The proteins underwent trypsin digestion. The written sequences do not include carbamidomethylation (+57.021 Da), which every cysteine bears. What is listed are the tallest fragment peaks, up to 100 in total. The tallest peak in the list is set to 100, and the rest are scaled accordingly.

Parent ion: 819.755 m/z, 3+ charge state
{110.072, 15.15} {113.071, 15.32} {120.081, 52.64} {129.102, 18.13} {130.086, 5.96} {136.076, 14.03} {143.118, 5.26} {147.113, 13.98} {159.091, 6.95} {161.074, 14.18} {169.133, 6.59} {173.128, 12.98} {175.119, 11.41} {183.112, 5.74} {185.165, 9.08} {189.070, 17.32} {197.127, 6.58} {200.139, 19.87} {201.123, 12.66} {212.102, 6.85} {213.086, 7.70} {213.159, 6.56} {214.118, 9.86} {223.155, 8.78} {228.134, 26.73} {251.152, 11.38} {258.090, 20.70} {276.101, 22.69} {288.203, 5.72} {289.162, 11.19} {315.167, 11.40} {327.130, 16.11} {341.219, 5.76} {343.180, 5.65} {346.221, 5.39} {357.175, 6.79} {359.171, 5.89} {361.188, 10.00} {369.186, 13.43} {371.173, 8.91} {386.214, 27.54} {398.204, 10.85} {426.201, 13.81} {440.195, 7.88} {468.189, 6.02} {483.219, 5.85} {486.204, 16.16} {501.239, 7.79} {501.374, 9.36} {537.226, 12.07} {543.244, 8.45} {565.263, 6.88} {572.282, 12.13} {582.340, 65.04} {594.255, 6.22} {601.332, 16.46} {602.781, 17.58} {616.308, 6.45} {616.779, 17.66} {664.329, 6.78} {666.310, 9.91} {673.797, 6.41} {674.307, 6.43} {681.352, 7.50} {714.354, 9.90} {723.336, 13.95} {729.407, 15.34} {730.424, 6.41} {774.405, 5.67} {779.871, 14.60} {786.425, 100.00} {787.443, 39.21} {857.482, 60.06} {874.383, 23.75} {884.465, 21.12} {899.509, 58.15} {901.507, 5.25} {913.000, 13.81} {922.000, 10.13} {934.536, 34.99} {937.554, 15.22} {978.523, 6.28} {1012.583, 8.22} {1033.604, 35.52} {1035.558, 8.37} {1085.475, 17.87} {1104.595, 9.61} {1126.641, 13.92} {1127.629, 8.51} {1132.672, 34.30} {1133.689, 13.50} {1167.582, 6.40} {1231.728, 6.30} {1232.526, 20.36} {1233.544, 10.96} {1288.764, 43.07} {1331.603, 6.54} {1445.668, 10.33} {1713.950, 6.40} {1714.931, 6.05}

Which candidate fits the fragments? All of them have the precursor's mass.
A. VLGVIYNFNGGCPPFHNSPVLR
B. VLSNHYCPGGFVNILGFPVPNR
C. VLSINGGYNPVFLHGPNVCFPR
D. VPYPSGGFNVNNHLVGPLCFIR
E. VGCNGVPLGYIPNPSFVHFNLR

Which one? B, VLSNHYCPGGFVNILGFPVPNR.

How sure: 99%
Annotated peaks:
immonium H	110.07
immonium F	120.08
immonium Y	136.08
y1	175.12
a2	185.17
internal PGG	212.10
b2	213.16
y2	289.16
internal LSN	315.17
internal NIL	341.22
internal PGGF	359.17
internal FVN	361.19
y3-NH3	369.19
y3	386.21
b10^2+	543.24
internal PGGFVN	572.28
y5	582.34
b11^2+	616.78
b12^2+	666.31
b6	714.35
b13^2+	723.34
y6	729.41
b14^2+	779.87
y7	786.43
b7	874.38
y8	899.51
y9	1012.58
b10	1085.48
y10	1126.64
b12	1331.60
b13	1445.67
Likely interfering peptide: GMSLNLEPDNVGVVVFGNDKLIK [z=3] - y1 147.11, b2 189.07, b3 276.10, y4 501.37, b6 616.31, y8 934.54, y9 1033.60, y10 1132.67, y12 1288.76, y16 1713.95